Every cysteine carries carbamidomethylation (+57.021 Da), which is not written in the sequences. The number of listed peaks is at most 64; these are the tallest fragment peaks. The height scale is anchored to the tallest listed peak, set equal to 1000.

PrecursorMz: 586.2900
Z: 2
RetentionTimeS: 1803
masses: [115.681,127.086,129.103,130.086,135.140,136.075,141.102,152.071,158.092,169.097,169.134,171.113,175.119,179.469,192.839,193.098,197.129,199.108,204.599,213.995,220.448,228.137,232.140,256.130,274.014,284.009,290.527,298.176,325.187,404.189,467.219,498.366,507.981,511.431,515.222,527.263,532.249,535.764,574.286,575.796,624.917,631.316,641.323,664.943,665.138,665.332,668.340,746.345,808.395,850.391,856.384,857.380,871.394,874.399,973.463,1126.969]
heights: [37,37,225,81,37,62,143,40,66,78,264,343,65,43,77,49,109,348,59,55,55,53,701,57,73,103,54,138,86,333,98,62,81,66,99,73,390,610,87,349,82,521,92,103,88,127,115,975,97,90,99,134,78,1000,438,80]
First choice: TPVQDVQGDGR, very high
Mods: none
Molecular formula: C47H78N16O19
Calculated mass: 1170.5629 Da
Mass error: +2.2 ppm
Matched intensity: 68%
From protein: Platelet-activating factor acetylhydrolase IB subunit alpha1 (PAFAH1B3, Q15102)
Organism: Homo sapiens
Measured neutral mass: 1170.565 Da
Matched peaks: 158.092 [y1-NH3], 169.134 [internal PV-CO], 171.113 [a2], 175.119 [y1], 197.129 [internal PV], 199.108 [b2], 232.140 [y2], 298.176 [b3], 325.187 [internal PVQ], 404.189 [y4], 515.222 [y5-NH3], 532.249 [y5], 535.764 [y10++], 631.316 [y6], 746.345 [y7], 856.384 [y8-H2O], 857.380 [y8-NH3], 874.399 [y8], 973.463 [y9]

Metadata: Taxon: Homo sapiens. Peptides were fragmented with HCD.